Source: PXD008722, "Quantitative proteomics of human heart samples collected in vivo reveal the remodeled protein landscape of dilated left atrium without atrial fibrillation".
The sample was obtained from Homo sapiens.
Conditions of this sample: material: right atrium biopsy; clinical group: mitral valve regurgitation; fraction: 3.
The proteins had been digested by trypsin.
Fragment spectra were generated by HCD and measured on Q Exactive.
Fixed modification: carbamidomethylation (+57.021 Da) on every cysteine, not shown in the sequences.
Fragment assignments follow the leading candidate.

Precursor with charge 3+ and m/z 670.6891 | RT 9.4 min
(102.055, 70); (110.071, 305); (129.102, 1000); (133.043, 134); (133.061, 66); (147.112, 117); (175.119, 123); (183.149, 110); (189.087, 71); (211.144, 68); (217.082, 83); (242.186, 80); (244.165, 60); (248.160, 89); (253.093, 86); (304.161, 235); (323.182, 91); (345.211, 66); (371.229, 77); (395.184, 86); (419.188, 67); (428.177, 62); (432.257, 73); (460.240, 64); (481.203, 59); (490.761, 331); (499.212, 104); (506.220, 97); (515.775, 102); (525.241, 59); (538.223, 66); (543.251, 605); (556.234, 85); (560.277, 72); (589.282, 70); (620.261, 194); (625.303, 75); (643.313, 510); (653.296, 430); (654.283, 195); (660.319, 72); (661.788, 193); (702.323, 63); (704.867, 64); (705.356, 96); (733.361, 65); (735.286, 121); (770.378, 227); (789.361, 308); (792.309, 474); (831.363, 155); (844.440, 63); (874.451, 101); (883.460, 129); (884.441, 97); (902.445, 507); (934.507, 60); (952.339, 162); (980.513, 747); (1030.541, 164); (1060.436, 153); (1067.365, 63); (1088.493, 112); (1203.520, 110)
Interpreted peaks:
129.102,y_1-H2O
980.513,y_9
902.445,b_8
490.761,y_9 2+
789.361,b_7
110.071,H immonium
770.378,y_7
1030.541,b_9
883.460,y_8
147.112,y_1
515.775,b_9 2+
874.451,a_8
884.441,b_8-H2O
323.182,b_3
248.160,y_2
395.184,b_7 2+
371.229,EIK internal
660.319,b_6
102.055,E immonium
589.282,b_5
460.240,b_4
844.440,y_15 2+
Ranking:
  KGHHEAEIKPLAQS(fo)HATK, possible, 45%
  KGHHEAELKPLAQS(fo)HATK, unlikely, 35%